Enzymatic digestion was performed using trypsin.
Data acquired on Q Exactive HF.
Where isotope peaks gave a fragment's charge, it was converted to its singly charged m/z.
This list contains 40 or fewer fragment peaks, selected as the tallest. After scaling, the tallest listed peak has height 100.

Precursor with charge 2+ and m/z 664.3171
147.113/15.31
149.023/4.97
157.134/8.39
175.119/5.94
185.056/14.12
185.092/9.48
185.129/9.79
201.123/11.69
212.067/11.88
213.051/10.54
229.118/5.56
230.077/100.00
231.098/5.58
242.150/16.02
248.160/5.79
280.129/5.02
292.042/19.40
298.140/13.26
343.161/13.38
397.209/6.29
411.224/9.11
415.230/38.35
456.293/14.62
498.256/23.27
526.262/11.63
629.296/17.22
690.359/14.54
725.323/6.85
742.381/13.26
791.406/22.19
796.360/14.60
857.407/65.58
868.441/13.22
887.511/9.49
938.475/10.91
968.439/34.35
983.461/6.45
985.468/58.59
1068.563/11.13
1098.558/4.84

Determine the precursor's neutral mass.
From (m/z − 1.00728) × 2 we get 1326.620 Da.

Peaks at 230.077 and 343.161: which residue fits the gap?
The gap equals 113.084 and corresponds to leucine or isoleucine (L/I), which has a residue mass of 113.084.

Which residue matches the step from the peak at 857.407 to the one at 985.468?
The distance between the peaks is 128.061, which fits the residue mass of glutamine (Q), 128.059.

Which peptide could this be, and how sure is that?
DNIQDLMSYTK (very likely, 90%)

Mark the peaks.
y1 147.113 | int DL-CO 201.123 | b2-H2O 212.067 | b2-NH3 213.051 | int DL 229.118 | b2 230.077 | int IQ 242.150 | y2 248.160 | b3 343.161 | y3 411.224 | y4 498.256 | y5 629.296 | y6 742.381 | y7 857.407 | y8-NH3 968.439 | y8 985.468 | y9 1098.558

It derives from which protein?
Mediator of RNA polymerase II transcription subunit 14 (Med14, A2ABV5), residues 599 to 609.

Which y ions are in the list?
y1, y2, y3, y4, y5, y6, y7, y8 and y9.